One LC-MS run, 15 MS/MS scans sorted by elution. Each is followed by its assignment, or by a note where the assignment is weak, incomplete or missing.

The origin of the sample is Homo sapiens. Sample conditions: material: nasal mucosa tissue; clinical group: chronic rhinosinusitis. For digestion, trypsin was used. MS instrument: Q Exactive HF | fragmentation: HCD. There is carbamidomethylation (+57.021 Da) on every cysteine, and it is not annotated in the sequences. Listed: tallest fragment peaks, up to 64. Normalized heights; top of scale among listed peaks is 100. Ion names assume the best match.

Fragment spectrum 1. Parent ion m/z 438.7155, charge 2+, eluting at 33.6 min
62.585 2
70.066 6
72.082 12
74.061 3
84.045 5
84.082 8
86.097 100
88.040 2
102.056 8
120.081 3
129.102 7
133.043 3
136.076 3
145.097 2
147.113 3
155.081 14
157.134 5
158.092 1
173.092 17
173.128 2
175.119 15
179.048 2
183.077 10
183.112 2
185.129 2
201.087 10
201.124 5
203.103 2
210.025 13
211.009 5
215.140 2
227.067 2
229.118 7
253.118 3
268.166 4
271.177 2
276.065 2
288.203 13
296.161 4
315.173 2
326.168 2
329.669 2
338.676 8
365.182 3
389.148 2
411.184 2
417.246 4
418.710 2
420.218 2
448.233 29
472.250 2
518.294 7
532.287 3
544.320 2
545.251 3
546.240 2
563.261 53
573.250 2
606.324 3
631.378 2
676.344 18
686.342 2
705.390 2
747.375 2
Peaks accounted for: 175.119: y1 +R; 288.203: y2 +L; 448.233: y3 +C; 563.261: y4 +D; 676.344: y5 +L; 338.676: y5^2; 747.375: y6 +A; 201.087: b2 +EA; 158.092: y1-NH3; 271.177: y2-NH3; 545.251: y4-H2O; 329.669: y5-H2O^2; 183.077: b2-H2O; 296.161: b3-H2O; 411.184: b4-H2O; 102.056: a1; 173.092: a2; 157.134: int. AL-CO; 185.129: int. AL; 201.124: int. LD-CO; 229.118: int. LD; 276.065: int. DC; 389.148: int. LDC; 84.045: imm. E-H2O; 86.097: imm. L/I; 88.040: imm. D; 133.043: imm. C(cam)
Match: EALDCLR (0.99)
Error: -0.7 ppm | Taxon: Homo sapiens

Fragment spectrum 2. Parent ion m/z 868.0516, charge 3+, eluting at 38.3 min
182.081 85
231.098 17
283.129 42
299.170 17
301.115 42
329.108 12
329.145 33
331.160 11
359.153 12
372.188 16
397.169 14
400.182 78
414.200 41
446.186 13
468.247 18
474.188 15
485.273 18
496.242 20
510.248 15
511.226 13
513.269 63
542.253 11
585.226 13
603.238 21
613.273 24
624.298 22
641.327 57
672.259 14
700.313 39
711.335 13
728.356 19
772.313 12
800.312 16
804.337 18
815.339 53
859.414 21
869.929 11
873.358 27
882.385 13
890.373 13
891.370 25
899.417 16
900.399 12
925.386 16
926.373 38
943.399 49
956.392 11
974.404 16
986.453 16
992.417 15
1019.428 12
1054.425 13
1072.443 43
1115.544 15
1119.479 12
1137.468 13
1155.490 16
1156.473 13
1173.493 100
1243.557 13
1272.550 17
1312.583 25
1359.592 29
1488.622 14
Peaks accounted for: 182.081: y1 +Y; 283.129: y2 +T; 700.313: y6; 815.339: y7 +D; 943.399: y8 +Q; 1072.443: y9 +E; 1173.493: y10 +T; 1272.550: y11 +V; 1359.592: y12 +S; 1488.622: y13 +E; 329.145: b3 +VDN; 400.182: b4 +A; 513.269: b5 +L; 641.327: b6 +Q; 728.356: b7 +S; 899.417: b9 +GN; 986.453: b10 +S; 1243.557: b12 +QE; 925.386: y8-H2O; 926.373: y8-NH3; 1054.425: y9-H2O; 1155.490: y10-H2O; 1156.473: y10-NH3; 496.242: b5-NH3; 624.298: b6-NH3; 711.335: b7-NH3; 882.385: b9-NH3; 1312.583: b13-H2O; 372.188: a4; 485.273: a5; 231.098: int. TE; 299.170: int. NAL; 301.115: int. DNA; 331.160: int. DSK; 359.153: int. TEQ; 414.200: int. DNAL; 446.186: int. DSKD
Match: VDNALQSGNSQESVTEQDSKDSTY (0.99)
Error: +0.6 ppm

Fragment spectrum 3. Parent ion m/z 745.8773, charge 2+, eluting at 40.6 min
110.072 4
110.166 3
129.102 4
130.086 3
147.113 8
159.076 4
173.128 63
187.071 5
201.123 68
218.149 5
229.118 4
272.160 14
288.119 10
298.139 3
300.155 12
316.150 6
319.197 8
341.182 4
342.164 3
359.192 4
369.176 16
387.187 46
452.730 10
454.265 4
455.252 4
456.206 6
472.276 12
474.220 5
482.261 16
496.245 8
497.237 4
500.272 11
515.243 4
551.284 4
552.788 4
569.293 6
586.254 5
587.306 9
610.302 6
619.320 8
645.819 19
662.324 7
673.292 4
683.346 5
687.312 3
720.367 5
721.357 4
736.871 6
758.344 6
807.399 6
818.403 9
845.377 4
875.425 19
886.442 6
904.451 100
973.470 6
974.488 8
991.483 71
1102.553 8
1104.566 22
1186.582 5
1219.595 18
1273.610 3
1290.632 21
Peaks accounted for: 147.113: y1 +K; 218.149: y2 +A; 319.197: y3 +T; 482.261: y4 +Y; 619.320: y5 +H; 720.367: y6 +T; 807.399: y7 +S; 904.451: y8 +P; 452.730: y8^2; 991.483: y9 +S; 496.245: y9^2; 1104.566: y10 +L; 552.788: y10^2; 1219.595: y11 +D; 610.302: y11^2; 1290.632: y12 +A; 645.819: y12^2; 201.123: b2 +SL; 272.160: b3 +A; 387.187: b4 +D; 500.272: b5 +L; 587.306: b6 +S; 1273.610: b12; 129.102: y1-H2O; 130.086: y1-NH3; 886.442: y8-H2O; 973.470: y9-H2O; 369.176: b4-H2O; 569.293: b6-H2O; 173.128: a2; 359.192: a4; 472.276: a5; 736.871: p-H2O^2; 159.076: int. AD-CO; 187.071: int. AD; 229.118: int. DL; 298.139: int. DLS-H2O; 300.155: int. LAD; 316.150: int. DLS; 687.312: int. PSTHYT; 110.072: imm. H
Match: SLADLSPSTHYTAK (0.99)
Error: -0.8 ppm | Taxon: Homo sapiens

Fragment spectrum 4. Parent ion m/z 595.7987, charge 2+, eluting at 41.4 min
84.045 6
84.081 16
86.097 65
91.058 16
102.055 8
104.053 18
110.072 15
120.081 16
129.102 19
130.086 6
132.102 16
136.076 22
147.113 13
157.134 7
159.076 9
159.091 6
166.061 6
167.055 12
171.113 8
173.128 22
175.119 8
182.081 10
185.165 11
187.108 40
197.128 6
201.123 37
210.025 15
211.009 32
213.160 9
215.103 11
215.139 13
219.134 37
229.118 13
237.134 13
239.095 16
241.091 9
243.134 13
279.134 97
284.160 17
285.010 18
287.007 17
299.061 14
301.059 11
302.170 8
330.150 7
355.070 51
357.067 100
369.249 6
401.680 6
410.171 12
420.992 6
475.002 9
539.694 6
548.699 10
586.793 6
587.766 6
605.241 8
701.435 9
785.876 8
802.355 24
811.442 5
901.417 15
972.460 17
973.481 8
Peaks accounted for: 132.102: y1 +L; 219.134: y2 +S; 802.355: b8; 401.680: b8^2; 901.417: b9 +V; 972.460: b10 +A; 201.123: y2-H2O; 284.160: b3-NH3; 586.793: p-H2O^2; 84.045: imm. E-H2O; 84.081: imm. K-NH3; 86.097: imm. L/I; 102.055: imm. E
Match: KATDAEADVASL (0.70)

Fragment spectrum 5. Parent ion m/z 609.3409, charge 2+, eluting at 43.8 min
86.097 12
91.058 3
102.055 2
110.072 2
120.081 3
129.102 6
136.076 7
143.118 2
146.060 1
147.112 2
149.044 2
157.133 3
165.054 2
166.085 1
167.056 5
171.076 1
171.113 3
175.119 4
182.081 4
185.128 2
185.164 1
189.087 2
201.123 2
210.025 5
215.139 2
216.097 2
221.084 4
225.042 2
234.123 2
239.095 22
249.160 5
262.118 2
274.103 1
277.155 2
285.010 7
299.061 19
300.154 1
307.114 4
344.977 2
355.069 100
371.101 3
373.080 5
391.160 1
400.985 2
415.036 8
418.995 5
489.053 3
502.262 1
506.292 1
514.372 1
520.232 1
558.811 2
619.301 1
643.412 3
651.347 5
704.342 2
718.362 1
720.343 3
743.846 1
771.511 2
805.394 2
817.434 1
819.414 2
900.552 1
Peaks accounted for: 175.119: y1 +R; 514.372: y4 +ILI; 643.412: y5 +E; 771.511: y6 +K; 900.552: y7 +E; 558.811: y9^2 +SE; 189.087: b2 +TS; 506.292: y8-H2O^2; 171.076: b2-H2O; 86.097: imm. L/I; 102.055: imm. E
Match: TSEEKEILIR (0.90)
Error: +0.8 ppm | Taxon: Homo sapiens

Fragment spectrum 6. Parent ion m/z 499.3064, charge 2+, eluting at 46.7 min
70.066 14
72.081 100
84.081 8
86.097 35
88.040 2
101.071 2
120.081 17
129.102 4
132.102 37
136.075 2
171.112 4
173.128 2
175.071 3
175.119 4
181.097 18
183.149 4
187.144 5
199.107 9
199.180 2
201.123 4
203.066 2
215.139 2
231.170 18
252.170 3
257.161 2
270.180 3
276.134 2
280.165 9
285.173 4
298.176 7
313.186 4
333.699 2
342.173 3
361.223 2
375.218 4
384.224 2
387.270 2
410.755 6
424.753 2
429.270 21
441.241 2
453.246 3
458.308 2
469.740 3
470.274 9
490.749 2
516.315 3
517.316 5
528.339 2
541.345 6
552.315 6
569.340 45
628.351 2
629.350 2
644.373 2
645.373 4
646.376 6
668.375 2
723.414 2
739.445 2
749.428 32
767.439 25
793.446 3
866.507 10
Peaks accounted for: 132.102: y1 +L; 231.170: y2 +V; 429.270: y4 +PT; 528.339: y5 +V; 257.161: b2 +KQ; 470.274: b4 +NV; 569.340: b5 +V; 285.173: b5^2; 333.699: b6^2 +P; 767.439: b7 +T; 384.224: b7^2; 866.507: b8 +V; 453.246: b4-NH3; 552.315: b5-NH3; 749.428: b7-H2O; 375.218: b7-H2O^2; 424.753: b8-H2O^2; 541.345: a5; 739.445: a7; 171.112: int. PT-CO; 173.128: int. TV-CO; 181.097: int. PT-H2O; 199.107: int. PT; 201.123: int. TV; 280.165: int. VPT-H2O; 298.176: int. VPT; 313.186: int. NVV; 70.066: imm. P; 72.081: imm. V; 84.081: imm. K-NH3; 86.097: imm. L/I; 101.071: imm. Q
Match: KQNVVPTVL (0.99)
Error: +1.5 ppm | Taxon: Homo sapiens

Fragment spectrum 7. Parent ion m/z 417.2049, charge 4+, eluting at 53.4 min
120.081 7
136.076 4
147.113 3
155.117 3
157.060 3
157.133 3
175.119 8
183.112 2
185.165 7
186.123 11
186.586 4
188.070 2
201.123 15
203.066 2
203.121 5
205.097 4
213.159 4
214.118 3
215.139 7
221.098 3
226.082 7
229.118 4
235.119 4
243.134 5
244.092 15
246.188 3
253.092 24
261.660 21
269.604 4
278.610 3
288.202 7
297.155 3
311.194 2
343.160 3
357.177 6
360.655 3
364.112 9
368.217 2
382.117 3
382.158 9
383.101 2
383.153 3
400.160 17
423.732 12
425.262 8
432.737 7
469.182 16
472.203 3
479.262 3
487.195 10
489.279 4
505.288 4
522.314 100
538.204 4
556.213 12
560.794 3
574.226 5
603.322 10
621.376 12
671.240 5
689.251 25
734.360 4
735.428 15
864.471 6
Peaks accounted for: 175.119: y1 +R; 288.202: y2 +L; 425.262: y3 +H; 522.314: y4 +P; 261.660: y4^2; 621.376: y5 +V; 311.194: y5^2; 735.428: y6 +N; 368.217: y6^2; 864.471: y7 +E; 432.737: y7^2; 489.279: y8^2 +L; 253.092: b2 +HD; 400.160: b3 +F; 487.195: b4 +S; 574.226: b5 +S; 689.251: b6 +D; 505.288: y4-NH3; 423.732: y7-H2O^2; 469.182: b4-H2O; 556.213: b5-H2O; 278.610: b5-H2O^2; 671.240: b6-H2O; 186.123: int. NV-CO; 201.123: int. DL-CO; 203.066: int. SD; 214.118: int. NV; 215.139: int. LE-CO; 226.082: int. EN-H2O; 229.118: int. DL; 235.119: int. PH; 243.134: int. LE; 244.092: int. EN; 343.160: int. ENV; 357.177: int. LEN; 472.203: int. DLEN; 120.081: imm. F
Match: HDFSSDLENVPHLR (0.99)
Error: -0.1 ppm | Taxon: Homo sapiens

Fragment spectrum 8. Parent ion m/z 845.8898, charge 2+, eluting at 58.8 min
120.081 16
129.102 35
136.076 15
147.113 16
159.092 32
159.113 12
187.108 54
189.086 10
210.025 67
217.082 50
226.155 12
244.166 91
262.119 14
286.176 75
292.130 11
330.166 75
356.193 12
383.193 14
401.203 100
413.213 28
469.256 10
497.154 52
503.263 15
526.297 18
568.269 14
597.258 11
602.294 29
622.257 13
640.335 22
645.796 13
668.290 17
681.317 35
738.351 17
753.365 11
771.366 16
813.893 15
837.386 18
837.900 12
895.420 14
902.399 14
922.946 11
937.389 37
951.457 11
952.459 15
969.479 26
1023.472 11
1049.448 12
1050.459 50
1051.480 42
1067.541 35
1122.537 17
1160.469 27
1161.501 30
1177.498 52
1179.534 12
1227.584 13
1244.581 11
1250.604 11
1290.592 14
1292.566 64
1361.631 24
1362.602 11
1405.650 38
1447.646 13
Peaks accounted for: 147.113: y1 +K; 244.166: y2 +P; 503.263: y4 +MQ; 640.335: y5 +H; 771.366: y6 +M; 902.399: y7 +M; 1049.448: y8 +M[Oxidation]; 1177.498: y9 +Q; 1290.592: y10 +I; 645.796: y10^2; 1361.631: y11 +A; 681.317: y11^2; 217.082: b2 +SE; 330.166: b3 +I; 401.203: b4 +A; 1051.480: b9; 1447.646: b12 +HMQ; 129.102: y1-H2O; 226.155: y2-H2O; 1160.469: y9-NH3; 383.193: b4-H2O; 189.086: a2; 1023.472: a9; 813.893: p-CH4SO^2; 837.386: p-NH3^2
Match: SEIAIQM[Oxidation]MMHMQPK (0.90); else SEIAIQMM[Oxidation]MHMQPK (0.05)
Error: -3.6 ppm | Taxon: Homo sapiens

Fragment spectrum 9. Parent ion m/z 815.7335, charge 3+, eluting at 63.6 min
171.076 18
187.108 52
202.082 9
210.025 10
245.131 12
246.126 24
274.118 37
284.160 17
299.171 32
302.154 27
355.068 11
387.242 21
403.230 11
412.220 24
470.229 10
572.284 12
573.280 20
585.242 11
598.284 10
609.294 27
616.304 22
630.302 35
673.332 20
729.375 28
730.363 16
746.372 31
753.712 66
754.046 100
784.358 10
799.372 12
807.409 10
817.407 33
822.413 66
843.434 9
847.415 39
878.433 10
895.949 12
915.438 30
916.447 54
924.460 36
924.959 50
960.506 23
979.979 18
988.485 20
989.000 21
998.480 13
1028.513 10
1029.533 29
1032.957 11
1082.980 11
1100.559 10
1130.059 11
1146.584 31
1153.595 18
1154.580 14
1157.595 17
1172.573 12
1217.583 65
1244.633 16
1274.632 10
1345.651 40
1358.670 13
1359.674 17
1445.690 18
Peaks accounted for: 573.280: y5; 630.302: y6 +G; 729.375: y7 +V; 1028.513: y10 +LGE; 1345.651: y13 +P[Oxidation]GF; 673.332: y13^2; 822.413: y16^2 +P[Oxidation]GK; 895.949: y17^2 +F; 924.460: y18^2 +G; 988.485: y19^2 +Q; 1130.059: y22^2 +P[Oxidation]GL; 753.712: y22^3; 470.229: b5; 598.284: b6 +Q; 979.979: y19-NH3^2; 784.358: b8-H2O; 284.160: int. P[Oxidation]GL; 299.171: int. GLQ; 412.220: int. P[Oxidation]GLQ; 616.304: int. P[Oxidation]GLQGF; 754.046: y22^3 M+1; 924.959: y18^2 M+1
Match: GEP[Oxidation]GLQGFP[Oxidation]GKP[Oxidation]GFLGEVGPP[Oxidation]GMR (0.35)

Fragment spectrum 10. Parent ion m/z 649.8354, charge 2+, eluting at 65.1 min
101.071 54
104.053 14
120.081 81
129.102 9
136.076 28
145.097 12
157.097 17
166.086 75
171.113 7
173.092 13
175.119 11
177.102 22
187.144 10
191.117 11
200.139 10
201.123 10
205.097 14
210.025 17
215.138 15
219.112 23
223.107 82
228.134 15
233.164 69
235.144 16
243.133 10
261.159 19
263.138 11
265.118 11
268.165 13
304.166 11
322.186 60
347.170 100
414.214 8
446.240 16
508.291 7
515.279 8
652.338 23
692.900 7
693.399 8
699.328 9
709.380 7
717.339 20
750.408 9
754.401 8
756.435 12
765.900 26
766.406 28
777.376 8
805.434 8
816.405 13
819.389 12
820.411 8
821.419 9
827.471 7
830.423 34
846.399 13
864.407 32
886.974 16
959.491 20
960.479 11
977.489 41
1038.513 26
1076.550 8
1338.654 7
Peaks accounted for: 166.086: y1 +F; 223.107: y2 +G; 1038.513: y10; 261.159: b2 +FI; 777.376: b7; 864.407: b8 +S; 977.489: b9 +I; 205.097: y2-H2O; 304.166: y3-H2O; 846.399: b8-H2O; 233.164: a2; 120.081: imm. F
Match: FISDKDASIVGF (0.99)
Error: +0.6 ppm | Taxon: Homo sapiens

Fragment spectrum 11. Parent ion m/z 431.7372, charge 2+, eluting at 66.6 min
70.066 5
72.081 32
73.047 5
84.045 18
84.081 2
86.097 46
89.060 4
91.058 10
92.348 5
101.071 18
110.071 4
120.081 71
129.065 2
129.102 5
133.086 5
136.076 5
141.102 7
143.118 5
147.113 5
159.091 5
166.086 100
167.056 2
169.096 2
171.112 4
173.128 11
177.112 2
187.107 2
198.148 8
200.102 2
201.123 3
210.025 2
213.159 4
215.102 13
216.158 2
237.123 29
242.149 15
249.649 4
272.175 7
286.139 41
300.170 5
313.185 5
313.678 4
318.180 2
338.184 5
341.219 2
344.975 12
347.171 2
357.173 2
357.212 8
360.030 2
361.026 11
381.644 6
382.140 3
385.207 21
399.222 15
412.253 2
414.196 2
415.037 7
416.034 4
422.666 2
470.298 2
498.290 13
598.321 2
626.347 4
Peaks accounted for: 166.086: y1 +F; 237.123: y2 +A; 215.102: b2 +VD; 286.139: b3 +A; 385.207: b4 +V; 498.290: b5 +L; 626.347: b6 +Q; 347.171: y3-H2O; 187.107: a2; 357.212: a4; 470.298: a5; 143.118: int. AV-CO; 171.112: int. AV; 200.102: int. QA; 213.159: int. VL; 242.149: int. LQ; 313.185: int. LQA; 341.219: int. VLQ; 399.222: int. DAVL; 412.253: int. AVLQ; 72.081: imm. V; 84.045: imm. Q-NH3; 86.097: imm. L/I; 101.071: imm. Q; 120.081: imm. F
Match: VDAVLQAF (0.98)
Error: +0.3 ppm | Taxon: Homo sapiens

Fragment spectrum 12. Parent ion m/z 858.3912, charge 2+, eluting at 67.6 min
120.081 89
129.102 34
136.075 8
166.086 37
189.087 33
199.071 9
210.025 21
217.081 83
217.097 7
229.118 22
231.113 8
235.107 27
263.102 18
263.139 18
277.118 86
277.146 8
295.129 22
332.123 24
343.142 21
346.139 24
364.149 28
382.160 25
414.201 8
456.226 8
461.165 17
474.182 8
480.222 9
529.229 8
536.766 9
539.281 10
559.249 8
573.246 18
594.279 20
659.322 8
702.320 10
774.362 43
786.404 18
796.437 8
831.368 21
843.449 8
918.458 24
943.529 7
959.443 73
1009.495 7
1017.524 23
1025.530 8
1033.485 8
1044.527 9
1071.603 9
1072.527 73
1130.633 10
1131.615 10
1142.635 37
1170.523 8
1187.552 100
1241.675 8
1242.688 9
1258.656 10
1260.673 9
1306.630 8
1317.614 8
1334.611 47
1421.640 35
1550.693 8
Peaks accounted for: 166.086: y1 +F; 295.129: y2 +E; 382.160: y3 +S; 529.229: y4 +F; 774.362: b7; 959.443: b9 +GQ; 480.222: b9^2; 1072.527: b10 +L; 536.766: b10^2; 1187.552: b11 +D; 594.279: b11^2; 1334.611: b12 +F; 1421.640: b13 +S; 1550.693: b14 +E; 277.118: y2-H2O; 364.149: y3-H2O; 1170.523: b11-NH3; 702.320: b13-H2O^2; 1044.527: a10; 1306.630: a12; 189.087: int. DT-CO; 199.071: int. DT-H2O; 217.081: int. DT; 217.097: int. FS-H2O; 229.118: int. LD; 235.107: int. FS; 263.102: int. DF; 414.201: int. DGQL; 120.081: imm. F
Match: KLDTNSDGQLDFSEF (0.99)
Error: -0.4 ppm | Taxon: Homo sapiens

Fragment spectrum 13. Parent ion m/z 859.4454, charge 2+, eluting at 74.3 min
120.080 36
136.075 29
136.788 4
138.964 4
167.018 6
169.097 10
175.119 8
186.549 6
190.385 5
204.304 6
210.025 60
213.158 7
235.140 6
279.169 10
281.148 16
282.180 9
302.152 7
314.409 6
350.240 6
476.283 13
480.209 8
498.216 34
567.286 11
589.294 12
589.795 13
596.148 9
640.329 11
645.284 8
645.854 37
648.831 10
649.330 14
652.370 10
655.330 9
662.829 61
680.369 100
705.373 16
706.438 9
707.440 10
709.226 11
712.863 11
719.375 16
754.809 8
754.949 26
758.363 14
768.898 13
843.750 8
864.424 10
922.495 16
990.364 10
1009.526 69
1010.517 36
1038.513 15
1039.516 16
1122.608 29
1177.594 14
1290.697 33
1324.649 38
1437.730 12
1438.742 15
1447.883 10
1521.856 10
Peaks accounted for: 281.148: y2 +VY; 1038.513: y9; 567.286: b6; 680.369: b7 +L; 589.294: b12^2; 1324.649: b13 +F; 662.829: b13^2; 1437.730: b14 +I; 719.375: b14^2; 768.898: b15^2 +V; 498.216: int. PPSTD; 645.284: int. PPSTDF; 120.080: imm. F; 136.075: imm. Y; 589.795: b12^2 M+1; 1039.516: y9 M+1; 1438.742: b14 M+1
Match: TAHISGLPPSTDFIVY (0.75)

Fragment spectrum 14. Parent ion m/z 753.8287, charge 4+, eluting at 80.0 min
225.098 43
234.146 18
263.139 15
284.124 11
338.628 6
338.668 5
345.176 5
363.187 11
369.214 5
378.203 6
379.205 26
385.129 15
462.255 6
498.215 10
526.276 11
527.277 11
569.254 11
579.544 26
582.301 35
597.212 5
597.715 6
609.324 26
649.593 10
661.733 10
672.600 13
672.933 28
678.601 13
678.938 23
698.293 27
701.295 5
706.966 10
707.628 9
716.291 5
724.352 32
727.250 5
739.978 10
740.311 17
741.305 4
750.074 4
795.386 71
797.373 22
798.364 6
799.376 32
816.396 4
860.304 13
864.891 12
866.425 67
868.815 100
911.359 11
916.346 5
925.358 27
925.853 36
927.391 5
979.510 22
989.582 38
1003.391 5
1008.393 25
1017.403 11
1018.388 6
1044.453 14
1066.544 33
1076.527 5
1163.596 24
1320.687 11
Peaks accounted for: 234.146: y2 +SK; 363.187: y3 +E; 462.255: y4 +V; 609.324: y5 +F; 724.352: y6 +D; 795.386: y7 +A; 866.425: y8 +A; 979.510: y9 +L; 1066.544: y10 +S; 1163.596: y11 +P; 582.301: y11^2; 225.098: b2 +SH; 385.129: b3 +C; 498.215: b4 +I; 569.254: b5 +A; 698.293: b6 +E; 661.733: b11^2; 727.250: b12^2 +M; 868.815: b15^2 +PAD; 925.358: b16^2 +L; 1017.403: b18^2 +PS; 345.176: y3-H2O; 860.304: b15-NH3^2; 916.346: b16-H2O^2; 1008.393: b18-H2O^2; 284.124: int. PAD; 369.214: int. PSLA; 925.853: b16^2 M+1
Match: SHCIAEVENDEMPADLPSLAADFVESK + a calcium ion in place of two protons (+37.947 Da) (site open) (0.90)
Taxon: Homo sapiens

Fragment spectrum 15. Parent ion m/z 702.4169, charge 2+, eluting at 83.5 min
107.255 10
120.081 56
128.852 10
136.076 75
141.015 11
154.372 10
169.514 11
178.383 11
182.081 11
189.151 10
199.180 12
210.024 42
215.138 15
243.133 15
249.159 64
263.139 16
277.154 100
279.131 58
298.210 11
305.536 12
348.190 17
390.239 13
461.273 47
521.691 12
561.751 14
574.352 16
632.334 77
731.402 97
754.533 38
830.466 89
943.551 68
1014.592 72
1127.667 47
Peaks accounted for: 632.334: y6; 731.402: y7 +V; 830.466: y8 +V; 943.551: y9 +L; 1014.592: y10 +A; 1127.667: y11 +I; 277.154: b2 +YL; 390.239: b3 +I; 461.273: b4 +A; 574.352: b5 +L; 249.159: a2; 215.138: int. LE-CO; 243.133: int. LE; 298.210: int. LIA; 136.076: imm. Y
Match: YLIALVVGALESR (0.99)
Error: +0.6 ppm | Taxon: Homo sapiens